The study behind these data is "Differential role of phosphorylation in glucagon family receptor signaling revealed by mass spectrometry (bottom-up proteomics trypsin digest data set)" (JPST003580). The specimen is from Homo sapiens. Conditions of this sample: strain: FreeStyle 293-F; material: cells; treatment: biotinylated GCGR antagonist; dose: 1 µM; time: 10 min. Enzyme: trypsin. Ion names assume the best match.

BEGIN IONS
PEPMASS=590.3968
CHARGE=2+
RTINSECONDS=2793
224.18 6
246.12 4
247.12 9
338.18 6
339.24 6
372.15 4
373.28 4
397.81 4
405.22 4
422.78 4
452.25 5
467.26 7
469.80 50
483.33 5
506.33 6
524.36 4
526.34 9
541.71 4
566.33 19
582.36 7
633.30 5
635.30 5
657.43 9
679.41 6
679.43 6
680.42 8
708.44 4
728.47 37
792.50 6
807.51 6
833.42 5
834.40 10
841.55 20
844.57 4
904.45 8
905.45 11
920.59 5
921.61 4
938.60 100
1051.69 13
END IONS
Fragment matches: 373.28 y3 +LLK; 657.43 y6 +GQV; 728.47 y7 +A; 841.55 y8 +L; 938.60 y9 +P; 469.80 y9++; 1051.69 y10 +L; 526.34 y10++; 339.24 b3 +KLP; 708.44 b7; 807.51 b8 +V; 920.59 b9 +L; 224.18 b2-H2O; 506.33 b5-NH3; 566.33 internal PLAGQV
Putative peptide: KLPLAGQVLLK (prob. 99%)
PTMs: none
Calculated monoisotopic mass: 1178.7751 Da
Matched intensity: 67%
Cleavages seen: 8 of 10
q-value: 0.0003
Taxon: Homo sapiens
Measured neutral mass: 1178.779 Da
Residues the ladder does not order: G6-Q7, L10-K11